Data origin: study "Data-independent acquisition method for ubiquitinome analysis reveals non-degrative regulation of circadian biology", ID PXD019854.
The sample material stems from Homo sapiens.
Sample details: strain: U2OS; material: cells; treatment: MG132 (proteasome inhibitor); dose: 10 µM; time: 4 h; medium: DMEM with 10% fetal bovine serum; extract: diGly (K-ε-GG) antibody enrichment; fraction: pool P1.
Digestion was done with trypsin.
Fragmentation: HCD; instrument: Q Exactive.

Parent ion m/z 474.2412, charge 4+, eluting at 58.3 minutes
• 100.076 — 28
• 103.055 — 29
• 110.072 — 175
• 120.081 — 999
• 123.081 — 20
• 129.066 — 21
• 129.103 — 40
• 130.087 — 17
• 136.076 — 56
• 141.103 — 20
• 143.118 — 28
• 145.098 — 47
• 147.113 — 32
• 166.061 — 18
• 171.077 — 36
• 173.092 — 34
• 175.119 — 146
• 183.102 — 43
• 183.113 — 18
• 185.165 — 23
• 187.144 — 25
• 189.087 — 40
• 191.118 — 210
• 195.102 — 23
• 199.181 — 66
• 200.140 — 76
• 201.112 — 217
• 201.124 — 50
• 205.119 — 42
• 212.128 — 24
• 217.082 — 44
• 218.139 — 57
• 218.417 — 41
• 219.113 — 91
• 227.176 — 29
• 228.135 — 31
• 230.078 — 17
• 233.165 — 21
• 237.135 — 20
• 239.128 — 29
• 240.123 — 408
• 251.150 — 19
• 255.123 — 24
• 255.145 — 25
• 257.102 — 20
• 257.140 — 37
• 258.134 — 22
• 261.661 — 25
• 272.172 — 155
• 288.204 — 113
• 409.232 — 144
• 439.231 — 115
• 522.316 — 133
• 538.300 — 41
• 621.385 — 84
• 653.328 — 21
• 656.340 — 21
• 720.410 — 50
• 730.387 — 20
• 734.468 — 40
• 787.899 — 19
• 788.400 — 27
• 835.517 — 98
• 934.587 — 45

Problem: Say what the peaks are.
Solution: y1+ +R = 175.119, y2+ +P = 272.172, y3+ +H = 409.232, y3++ = 205.119, y4+ +I = 522.316, y4++ = 261.661, y5+ +V = 621.385, y6+ +L = 734.468, y7+ +T = 835.517, y8+ +V = 934.587, y12++ = 730.387, y13++ +D = 787.899, b2+ +FA = 219.113, y2-NH3+ = 255.145, a2+ = 191.118, internal-AT-CO = 145.098, internal-AT = 173.092, internal-VT-H2O = 183.113, internal-TD-CO = 189.087, internal-VT = 201.124, internal-TD = 217.082, internal-DN = 230.078, internal-HV = 237.135, internal-IH = 251.150, imm. H = 110.072, imm. F = 120.081, y13++ M+1 = 788.400

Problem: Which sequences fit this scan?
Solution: FATDNNC(cam)HVTLVIHPR, 0.99

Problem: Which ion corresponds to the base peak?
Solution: Assignment for m/z 120.081: imm. F, i.e. the immonium ion of phenylalanine.

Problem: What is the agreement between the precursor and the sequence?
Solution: The calculated m/z equals 474.2402; accordingly, the error equals +2.2 ppm.